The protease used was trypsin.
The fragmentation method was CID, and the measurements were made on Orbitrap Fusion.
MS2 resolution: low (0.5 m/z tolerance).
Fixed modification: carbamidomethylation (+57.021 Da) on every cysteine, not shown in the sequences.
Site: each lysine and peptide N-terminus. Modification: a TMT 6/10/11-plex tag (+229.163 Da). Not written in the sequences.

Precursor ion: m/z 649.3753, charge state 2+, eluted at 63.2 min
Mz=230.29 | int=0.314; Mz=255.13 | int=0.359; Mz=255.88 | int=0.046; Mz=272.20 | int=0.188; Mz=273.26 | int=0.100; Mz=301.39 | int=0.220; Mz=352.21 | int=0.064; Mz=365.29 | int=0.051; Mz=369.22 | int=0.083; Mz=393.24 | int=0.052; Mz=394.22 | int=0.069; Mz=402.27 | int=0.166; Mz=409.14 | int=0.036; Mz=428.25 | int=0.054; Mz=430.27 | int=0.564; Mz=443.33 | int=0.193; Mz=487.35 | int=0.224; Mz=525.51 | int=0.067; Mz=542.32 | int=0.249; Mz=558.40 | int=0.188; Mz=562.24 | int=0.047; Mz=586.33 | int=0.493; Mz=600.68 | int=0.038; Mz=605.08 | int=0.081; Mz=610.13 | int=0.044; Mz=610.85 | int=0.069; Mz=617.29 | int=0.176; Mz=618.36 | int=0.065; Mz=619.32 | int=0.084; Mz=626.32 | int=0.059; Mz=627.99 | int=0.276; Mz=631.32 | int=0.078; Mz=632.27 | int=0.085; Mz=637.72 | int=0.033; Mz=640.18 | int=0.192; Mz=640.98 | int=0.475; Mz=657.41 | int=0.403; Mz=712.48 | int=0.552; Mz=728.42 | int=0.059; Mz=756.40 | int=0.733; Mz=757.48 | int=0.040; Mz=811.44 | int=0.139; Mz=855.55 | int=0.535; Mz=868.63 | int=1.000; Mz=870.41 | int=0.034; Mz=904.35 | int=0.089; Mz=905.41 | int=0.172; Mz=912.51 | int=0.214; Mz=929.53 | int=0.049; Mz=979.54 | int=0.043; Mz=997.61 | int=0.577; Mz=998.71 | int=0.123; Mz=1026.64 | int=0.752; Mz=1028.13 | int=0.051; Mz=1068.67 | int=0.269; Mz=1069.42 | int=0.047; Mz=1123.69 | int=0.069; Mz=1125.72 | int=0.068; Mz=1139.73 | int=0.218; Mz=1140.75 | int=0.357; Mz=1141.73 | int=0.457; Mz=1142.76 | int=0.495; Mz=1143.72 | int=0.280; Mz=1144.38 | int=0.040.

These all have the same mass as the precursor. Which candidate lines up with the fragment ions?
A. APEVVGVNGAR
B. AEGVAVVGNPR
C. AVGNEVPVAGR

Pick B, AEGVAVVGNPR. b and y ions matched: 4 for A, 18 for B and 4 for C.

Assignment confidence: high
Ion assignments: 255.13 = y_2-NH3+, 272.20 = y_2+, 301.39 = b_1+, 369.22 = y_3-NH3+, 402.27 = a_2+, 430.27 = b_2+, 443.33 = y_4+, 487.35 = b_3+, 542.32 = y_5+, 558.40 = a_4+, 586.33 = b_4+, 657.41 = b_5+, 712.48 = y_7+, 728.42 = a_6+, 756.40 = b_6+, 757.48 = b_6+ iso1, 811.44 = y_8+, 855.55 = b_7+, 868.63 = y_9+, 912.51 = b_8+, 979.54 = y_10-H2O+, 997.61 = y_10+, 998.71 = y_10+ iso1, 1026.64 = b_9+, 1123.69 = b_10+